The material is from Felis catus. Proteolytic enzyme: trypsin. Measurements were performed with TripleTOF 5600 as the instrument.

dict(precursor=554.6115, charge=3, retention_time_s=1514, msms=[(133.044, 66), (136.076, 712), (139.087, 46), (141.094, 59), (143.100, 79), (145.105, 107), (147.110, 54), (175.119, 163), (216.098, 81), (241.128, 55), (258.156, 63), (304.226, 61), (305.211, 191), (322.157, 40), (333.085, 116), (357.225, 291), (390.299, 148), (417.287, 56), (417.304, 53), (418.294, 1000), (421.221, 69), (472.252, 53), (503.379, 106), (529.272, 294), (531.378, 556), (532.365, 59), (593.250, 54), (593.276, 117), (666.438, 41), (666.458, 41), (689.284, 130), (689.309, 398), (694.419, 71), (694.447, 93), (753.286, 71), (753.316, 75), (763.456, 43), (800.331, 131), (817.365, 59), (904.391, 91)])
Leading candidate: [iTRAQ8plex]-ILYSQC[Carbamidomethyl]GDVM[Oxidation]R (high, 99%)
Calculated monoisotopic mass: 1660.8220 Da
Precursor mass error: -5.6 ppm
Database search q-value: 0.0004
Peak assignments: 175.119 y1+ | 322.157 y2+ | 421.221 y3+ | 593.276 y5+ | 753.316 y6+ | 418.294 b1+ | 531.378 b2+ | 694.447 b3+ | 258.156 y2-CH4SO+ | 357.225 y3-CH4SO+ | 472.252 y4-CH4SO+ | 529.272 y5-CH4SO+ | 689.309 y6-CH4SO+ | 817.365 y7-CH4SO+ | 904.391 y8-CH4SO+ | 763.456 b4-H2O+ | 390.299 a1+ | 503.379 a2+ | 666.458 a3+ | 216.098 internal SQ | 333.085 internal C[Carbamidomethyl]GD | 133.044 imm(C(cam)) | 136.076 imm(Y) | 305.211 cleaved tag